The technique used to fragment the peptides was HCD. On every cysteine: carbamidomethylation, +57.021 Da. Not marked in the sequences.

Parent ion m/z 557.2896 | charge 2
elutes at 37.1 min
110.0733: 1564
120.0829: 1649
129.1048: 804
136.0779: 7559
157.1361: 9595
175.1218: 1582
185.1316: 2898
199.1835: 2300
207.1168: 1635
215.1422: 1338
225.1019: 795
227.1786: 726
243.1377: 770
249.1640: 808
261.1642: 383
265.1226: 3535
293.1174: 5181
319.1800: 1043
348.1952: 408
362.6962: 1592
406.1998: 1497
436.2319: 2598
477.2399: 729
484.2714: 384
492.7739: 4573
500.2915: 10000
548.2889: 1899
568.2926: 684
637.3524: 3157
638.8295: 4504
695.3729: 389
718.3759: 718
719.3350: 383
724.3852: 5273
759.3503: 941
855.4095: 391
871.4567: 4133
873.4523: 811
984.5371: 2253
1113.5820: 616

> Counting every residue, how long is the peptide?
Length: 9 residues.

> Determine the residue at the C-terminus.
The residue is arginine (R).

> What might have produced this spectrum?
ELFSHPVER
Confidence in the match: high, 99%

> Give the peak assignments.
mz,ion
175.1218,y1
500.2915,y4
637.3524,y5
319.1800,y5^2+
724.3852,y6
362.6962,y6^2+
871.4567,y7
436.2319,y7^2+
984.5371,y8
492.7739,y8^2+
243.1377,b2
477.2399,b4
215.1422,a2
548.2889,precursor-18^2+
1113.5820,precursor
225.1019,int(SH)
261.1642,int(LF)
348.1952,int(LFS)
110.0733,H immonium
120.0829,F immonium

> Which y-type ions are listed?
y1, y4, y5, y6, y7 and y8.

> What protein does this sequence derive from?
Transmembrane protein 231 (TMEM231, Q9H6L2), residues 5 to 13.